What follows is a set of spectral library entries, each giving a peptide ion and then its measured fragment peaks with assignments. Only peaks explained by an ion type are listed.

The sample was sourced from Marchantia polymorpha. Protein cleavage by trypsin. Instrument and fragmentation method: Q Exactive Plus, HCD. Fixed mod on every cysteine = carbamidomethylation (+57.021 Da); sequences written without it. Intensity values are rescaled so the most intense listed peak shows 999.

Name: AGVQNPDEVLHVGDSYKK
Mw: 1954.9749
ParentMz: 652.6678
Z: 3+
m_z: [129.102,743.879,800.900,228.134,101.071,147.112,856.412,933.479,200.139,110.071,697.348,136.075,796.408,792.385,1046.548,130.086,855.920,864.927,637.836,356.192,441.196,934.464,129.066,342.127,102.055,275.206,525.299,210.123]
h: [999,937,517,500,385,370,349,343,302,300,268,239,204,198,187,176,165,153,148,148,143,141,141,135,122,117,100,76]
assignment: ["y(1)-H2O","y(13)++","y(14)++","b(3)","a(2)","y(1)","y(15)-NH3++","y(8)","a(3)","imm H","y(6)","imm Y","y(7)","y(14)-NH3++","y(9)","y(1)-NH3","y(15)-H2O++","y(15)++","y(11)++","b(4)","int. PDEV","y(17)-NH3++","b(2)","int. PDE","imm E","y(2)","y(4)","b(3)-H2O"]
Assignment confidence: confident, 99%

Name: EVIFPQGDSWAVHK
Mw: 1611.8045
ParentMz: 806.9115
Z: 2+
m_z: [1124.547,229.118,562.777,342.201,201.123,636.311,120.081,1271.611,324.191,899.436,284.171,129.102,233.164,147.112,226.118,110.072,102.055,211.107,727.388,398.165,461.274,266.160,489.270,130.086,261.159,1010.465,1107.528,213.160,454.276,101.071,554.270,553.769,185.165,198.124,383.240,505.251,514.250,1009.488,1384.687,314.205,159.091]
h: [999,979,710,594,309,284,280,230,215,200,171,146,137,135,116,107,106,93,91,78,61,60,60,59,55,51,50,49,49,49,44,40,37,36,34,31,28,28,27,27,24]
assignment: ["y(10)","b(2)","y(10)++","b(3)","a(2)","y(11)++","imm F","y(11)","b(3)-H2O","y(8)","y(2)","y(1)-H2O","int. IF-CO","y(1)","int. PQ","imm H","a(1)","b(2)-H2O","y(6)","int. PQGD","a(4)","y(2)-H2O","b(4)","y(1)-NH3","int. IF","y(9)-NH3","y(10)-NH3","int. VI","y(4)","imm Q","y(10)-H2O++ iso1","y(10)-H2O++","int. VI-CO","int. PQ-CO","y(3)","y(9)-H2O++","y(9)++","y(9)-H2O","y(12)","a(3)","imm W"]
Assignment confidence: confident, 99%

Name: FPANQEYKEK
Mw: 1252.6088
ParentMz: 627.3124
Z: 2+
m_z: [553.777,120.081,1009.495,129.102,938.451,245.128,147.112,618.797,217.133,169.097,545.265,258.144,141.102,618.310,696.357,1107.524,824.407,130.086,283.140,316.167,567.316,1106.540,978.474,276.155,921.428,544.769,404.250,136.075]
h: [999,277,272,232,209,197,168,138,133,101,101,96,92,91,88,79,76,71,65,63,58,56,55,51,51,49,47,40]
assignment: ["y(9)++","imm F","y(8)","y(1)-H2O","y(7)","b(2)","y(1)","precursor-NH3++","a(2)","int. PA","y(9)-NH3++","y(2)-H2O","int. PA-CO","precursor-H2O++","y(5)","b(9)","y(6)","y(1)-NH3","int. PAN","b(3)","y(4)","y(9)","b(8)","y(2)","y(7)-NH3","y(9)-H2O++","y(3)","imm Y"]
Assignment confidence: confident, 99%